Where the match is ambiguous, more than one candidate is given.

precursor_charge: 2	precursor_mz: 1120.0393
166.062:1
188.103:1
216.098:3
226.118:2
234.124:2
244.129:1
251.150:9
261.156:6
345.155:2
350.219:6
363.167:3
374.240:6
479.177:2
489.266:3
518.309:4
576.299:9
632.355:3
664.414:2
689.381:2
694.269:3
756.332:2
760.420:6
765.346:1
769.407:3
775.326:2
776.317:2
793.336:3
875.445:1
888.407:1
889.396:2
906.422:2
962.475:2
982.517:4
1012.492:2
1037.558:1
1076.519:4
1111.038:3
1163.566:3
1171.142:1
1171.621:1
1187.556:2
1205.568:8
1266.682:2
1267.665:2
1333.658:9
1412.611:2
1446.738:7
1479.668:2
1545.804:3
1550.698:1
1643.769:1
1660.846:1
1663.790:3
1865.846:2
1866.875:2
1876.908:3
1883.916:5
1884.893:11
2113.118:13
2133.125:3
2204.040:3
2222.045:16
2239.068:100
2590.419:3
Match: NTFSEDVLKENSDAISDLNK, probability 0.99
Modifications: none | Precursor error: -0.5 ppm | Share of listed intensity explained: 68% | Bonds covered: 16 of 19 | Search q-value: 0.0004
Marked peaks:
a2: 188.103
b2: 216.098
y2-NH3: 244.129
y2: 261.156
b3-H2O: 345.155
b3: 363.167
y3: 374.240
FSED internal: 479.177
y4: 489.266
y5: 576.299
y6: 689.381
b6: 694.269
y7: 760.420
a7: 765.346
b7-H2O: 775.326
b7-NH3: 776.317
b7: 793.336
y8: 875.445
b8-H2O: 888.407
b8-NH3: 889.396
b8: 906.422
y9: 962.475
y18 2+: 1012.492
y10: 1076.519
prec-H2O 2+: 1111.038
b10: 1163.566
y11-H2O: 1187.556
y11: 1205.568
y12: 1333.658
y13: 1446.738
b13: 1479.668
y14: 1545.804
b14: 1550.698
y15: 1660.846
b15: 1663.790
b17: 1865.846
y17: 1876.908
prec: 2239.068

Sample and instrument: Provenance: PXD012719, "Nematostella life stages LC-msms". Organism: Nematostella vectensis. Enzyme used for proteolysis: trypsin. The instrument used was Q Exactive. Where isotope peaks gave a fragment's charge, it was converted to its singly charged m/z.